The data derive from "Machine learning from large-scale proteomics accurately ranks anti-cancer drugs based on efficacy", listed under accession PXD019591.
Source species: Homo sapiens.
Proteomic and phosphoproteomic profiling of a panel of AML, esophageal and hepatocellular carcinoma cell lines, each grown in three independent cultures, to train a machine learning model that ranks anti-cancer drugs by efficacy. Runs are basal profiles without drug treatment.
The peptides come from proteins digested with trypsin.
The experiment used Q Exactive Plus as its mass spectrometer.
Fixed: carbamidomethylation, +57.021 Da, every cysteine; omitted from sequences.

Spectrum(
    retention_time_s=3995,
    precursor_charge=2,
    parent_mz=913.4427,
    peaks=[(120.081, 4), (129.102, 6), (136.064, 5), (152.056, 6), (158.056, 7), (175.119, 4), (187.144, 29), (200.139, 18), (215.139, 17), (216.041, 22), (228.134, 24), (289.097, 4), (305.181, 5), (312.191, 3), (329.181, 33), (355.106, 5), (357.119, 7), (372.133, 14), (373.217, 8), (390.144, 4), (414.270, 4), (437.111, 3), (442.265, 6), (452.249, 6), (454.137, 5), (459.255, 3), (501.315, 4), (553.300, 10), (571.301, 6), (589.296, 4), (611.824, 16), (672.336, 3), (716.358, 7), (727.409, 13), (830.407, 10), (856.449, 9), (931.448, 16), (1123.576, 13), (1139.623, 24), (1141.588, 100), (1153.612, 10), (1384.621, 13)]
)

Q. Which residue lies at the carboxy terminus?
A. Lysine, i.e. K.

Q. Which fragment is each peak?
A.
- 305.181: y3 +GTK
- 452.249: y4 +F
- 553.300: y5 +T
- 716.358: y6 +Y
- 830.407: y7 +N
- 931.448: y8 +T
- 1141.588: y10 +PL
- 571.301: y10++
- 1384.621: y11 +Y[Phospho]
- 215.139: b2 +TI
- 329.181: b3 +N
- 442.265: b4 +L
- 129.102: y1-H2O
- 1123.576: y10-H2O
- 187.144: a2
- 414.270: a4
- 200.139: IN-CO internal
- 228.134: IN internal
- 312.191: PLT internal
- 357.119: LY[Phospho] internal
- 589.296: PLTNY internal
- 120.081: imm. F
- 216.041: imm. Y(ph)

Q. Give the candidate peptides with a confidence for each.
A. TINLY[Phospho]PLTNYTFGTK
P(correct): 0.99

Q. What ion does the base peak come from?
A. The peak at m/z 1141.588 belongs to y10, i.e. the last 10 residues (PLTNYTFGTK), charge 1+.

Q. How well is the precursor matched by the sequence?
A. The mass error is +0.5 ppm, as the calculated m/z is 913.4422.

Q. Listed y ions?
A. y3, y4, y5, y6, y7, y8, y10 and y11.